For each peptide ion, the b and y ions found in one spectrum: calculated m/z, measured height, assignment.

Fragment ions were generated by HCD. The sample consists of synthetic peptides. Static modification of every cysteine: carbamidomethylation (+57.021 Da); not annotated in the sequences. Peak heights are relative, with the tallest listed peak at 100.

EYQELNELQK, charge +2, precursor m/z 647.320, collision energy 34
147.113 53 y_1
275.171 48 y_2
293.113 13 b_2
388.255 43 y_3
421.172 14 b_3
517.298 31 y_4
550.214 6 b_4
631.341 85 y_5
744.425 89 y_6
873.468 100 y_7
1001.526 34 y_8
1164.589 2 y_9

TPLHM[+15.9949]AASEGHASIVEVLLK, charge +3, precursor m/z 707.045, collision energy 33
147.113 72 y_1
199.108 28 b_2
260.197 55 y_2
312.192 10 b_3
373.281 28 y_3
449.251 19 b_4
472.349 17 y_4
554.840 25 y_10++
574.761 40 b_11++
583.351 23 y_11++
596.286 12 b_5
601.392 15 y_5
610.280 15 b_12++
653.796 35 b_13++
691.388 6 y_13++
700.460 25 y_6
710.338 13 b_14++
726.906 7 y_14++
738.360 15 b_7
759.872 34 b_15++
762.425 25 y_15++
813.544 19 y_7
824.393 100 b_16++
835.943 18 y_16++
873.928 41 b_17++
900.576 67 y_8
904.472 24 y_17++
930.470 9 b_18++
954.435 7 b_9
971.614 53 y_9
1165.694 8 y_11

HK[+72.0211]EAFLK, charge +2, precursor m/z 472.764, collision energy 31
147.113 100 y_1
260.197 31 y_2
269.635 5 b_4++
338.182 38 b_2
343.169 3 b_5++
404.234 3 y_6++
407.265 6 y_3
467.225 17 b_3
478.302 6 y_4
538.262 38 b_4
607.345 23 y_5
685.330 82 b_5
798.414 34 b_6
807.461 39 y_6

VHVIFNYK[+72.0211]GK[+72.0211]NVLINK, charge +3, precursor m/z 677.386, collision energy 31
147.113 100 y_1
237.135 60 b_2
244.166 70 y_4++
261.156 61 y_2
298.681 2 b_5++
336.203 55 b_3
355.703 8 b_6++
374.240 28 y_3
437.235 10 b_7++
449.287 33 b_4
487.324 45 y_4
579.348 9 y_9++
586.392 7 y_5
596.355 17 b_5
660.880 10 y_10++
665.861 1 b_10++
700.435 23 y_6
710.398 58 b_6
791.435 8 y_12++
873.462 38 b_7
942.523 2 b_15++
957.573 69 y_8
1073.578 4 b_8
1130.599 5 b_9
1157.689 11 y_9
1320.752 6 y_10
1444.758 13 b_11

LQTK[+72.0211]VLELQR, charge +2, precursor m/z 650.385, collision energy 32
175.119 30 y_1
242.150 58 b_2
303.178 25 y_2
343.198 14 b_3
416.262 24 y_3
479.290 5 y_7++
529.814 9 y_8++
543.314 4 b_4
545.304 26 y_4
563.329 2 b_9++
593.843 2 y_9++
642.382 8 b_5
658.388 53 y_5
757.457 63 y_6
957.573 28 y_7
1058.620 100 y_8
1186.679 1 y_9

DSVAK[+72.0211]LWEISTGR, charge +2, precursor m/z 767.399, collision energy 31
175.119 100 y_1
203.066 15 b_2
232.140 18 y_2
302.135 44 b_3
333.188 9 y_3
373.172 25 b_4
420.220 42 y_4
501.251 1 b_8++
533.304 29 y_5
557.793 3 b_9++
573.288 23 b_5
581.317 11 y_9++
662.347 39 y_6
686.372 11 b_6
709.886 3 y_12++
848.426 65 y_7
872.451 15 b_7
961.510 56 y_8
1161.626 19 y_9
1232.663 41 y_10
1331.732 7 y_11

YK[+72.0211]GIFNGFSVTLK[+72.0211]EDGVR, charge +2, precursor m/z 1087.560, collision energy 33
175.119 34 y_1
331.209 83 y_3
364.187 52 b_2
421.208 100 b_3
446.236 12 y_4
534.292 15 b_4
575.278 16 y_5
775.394 21 y_6
888.479 15 y_7
989.526 35 y_8
1088.595 29 y_9
1175.627 32 y_10
1322.695 8 y_11
1379.717 35 y_12
1493.759 22 y_13
1640.828 21 y_14
1810.933 9 y_16

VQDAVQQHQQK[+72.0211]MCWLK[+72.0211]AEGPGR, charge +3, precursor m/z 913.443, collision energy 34
175.119 22 y_1
228.134 48 b_2
232.140 3 y_2
329.193 18 y_3
343.161 33 b_3
386.215 100 y_4
393.709 3 y_7++
414.198 26 b_4
513.267 5 b_5
515.257 33 y_5
586.294 85 y_6
681.842 13 b_11++
769.384 6 b_7
786.410 94 y_7
899.495 62 y_8
906.443 6 b_8
1034.501 8 b_9
1085.574 45 y_9
1162.560 13 b_10
1362.676 10 b_11
1493.717 5 b_12

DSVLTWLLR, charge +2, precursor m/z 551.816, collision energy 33
175.119 21 y_1
203.066 19 b_2
288.203 11 y_2
302.135 21 b_3
344.711 1 y_5++
401.287 14 y_3
415.219 1 b_4
516.266 2 b_5
587.366 38 y_4
688.414 100 y_5
801.498 96 y_6
900.567 16 y_7

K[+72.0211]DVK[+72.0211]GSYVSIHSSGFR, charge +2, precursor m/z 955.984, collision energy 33
175.119 33 y_1
316.150 100 b_2
379.209 7 y_3
415.219 87 b_3
466.241 14 y_4
553.273 38 y_5
615.335 13 b_4
672.356 4 b_5
690.332 49 y_6
759.388 4 b_6
803.416 12 y_7
890.448 61 y_8
989.516 30 y_9
1152.580 16 y_10
1239.612 22 y_11
1296.633 72 y_12
1496.749 16 y_13
1595.818 5 y_14

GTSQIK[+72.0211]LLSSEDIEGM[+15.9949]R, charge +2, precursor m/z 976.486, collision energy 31
159.076 24 b_2
175.119 40 y_1
322.154 10 y_2
374.167 30 b_4
379.176 24 y_3
487.251 33 b_5
508.218 31 y_4
621.302 23 y_5
687.367 20 b_6
736.329 9 y_6
800.451 34 b_7
865.372 8 y_7
913.535 11 b_8
952.404 52 y_8
1000.567 1 b_9
1039.436 100 y_9
1152.520 81 y_10
1216.642 5 b_11
1265.604 56 y_11
1465.720 41 y_12
1578.804 3 y_13

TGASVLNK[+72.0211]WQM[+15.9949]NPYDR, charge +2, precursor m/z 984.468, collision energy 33
159.076 35 b_2
175.119 85 y_1
230.114 31 b_3
290.146 17 y_2
317.146 32 b_4
416.214 19 b_5
453.209 7 y_3
529.298 9 b_6
550.262 100 y_4
643.341 9 b_7
664.305 47 y_5
720.322 7 y_10++
811.340 34 y_6
843.457 14 b_8
939.399 39 y_7
1029.536 5 b_9
1125.478 63 y_8
1325.594 32 y_9
1439.637 38 y_10
1552.721 30 y_11

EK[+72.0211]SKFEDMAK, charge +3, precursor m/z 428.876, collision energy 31
147.113 100 y_1
209.103 1 b_3++
218.150 32 y_2
232.612 1 y_4++
330.166 10 b_2
346.684 1 b_5++
349.190 40 y_3
370.668 3 y_6++
417.198 17 b_3
434.715 15 y_7++
464.217 45 y_4
468.719 2 b_7++
478.231 52 y_8++
534.239 1 b_8++
545.293 6 b_4
578.289 15 y_9++
593.260 38 y_5
692.361 2 b_5
740.328 57 y_6
821.404 1 b_6
868.423 2 y_7
936.431 3 b_7
1067.471 1 b_8